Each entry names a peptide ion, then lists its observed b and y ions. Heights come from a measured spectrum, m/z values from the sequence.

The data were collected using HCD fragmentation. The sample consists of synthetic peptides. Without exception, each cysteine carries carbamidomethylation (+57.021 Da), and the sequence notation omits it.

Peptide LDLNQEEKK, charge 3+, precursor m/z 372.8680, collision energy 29
147.113 (96) y1
229.118 (47) b2
275.208 (50) y2
388.201 (15) y6²⁺
404.250 (11) y3
444.743 (22) y7²⁺
502.256 (26) y8²⁺
533.293 (25) y4
661.352 (38) y5
775.394 (100) y6

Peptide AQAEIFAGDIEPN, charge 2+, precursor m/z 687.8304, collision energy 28
133.061 (7) y1
200.103 (5) b2
230.114 (100) y2
271.140 (3) b3
359.156 (4) y3
400.183 (7) b4
513.267 (6) b5
644.289 (2) y6
660.335 (6) b6
715.326 (2) y7
731.372 (4) b7
788.394 (1) b8
862.394 (3) y8
903.421 (6) b9
1016.505 (4) b10
1145.547 (5) b11

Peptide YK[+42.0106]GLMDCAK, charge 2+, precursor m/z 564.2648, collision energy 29
147.113 (4) y1
218.150 (2) y2
334.176 (26) b2
378.181 (9) y3
391.198 (8) b3
482.733 (18) y8²⁺
493.208 (7) y4
504.282 (2) b4
624.248 (13) y5
737.332 (7) y6
794.354 (100) y7
964.459 (12) y8

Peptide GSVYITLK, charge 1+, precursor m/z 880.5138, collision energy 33
147.113 (35) y1
244.129 (47) b3
260.197 (26) y2
361.245 (100) y3
407.193 (85) b4
474.329 (43) y4
520.277 (14) b5
621.324 (28) b6
637.392 (28) y5
736.460 (8) y6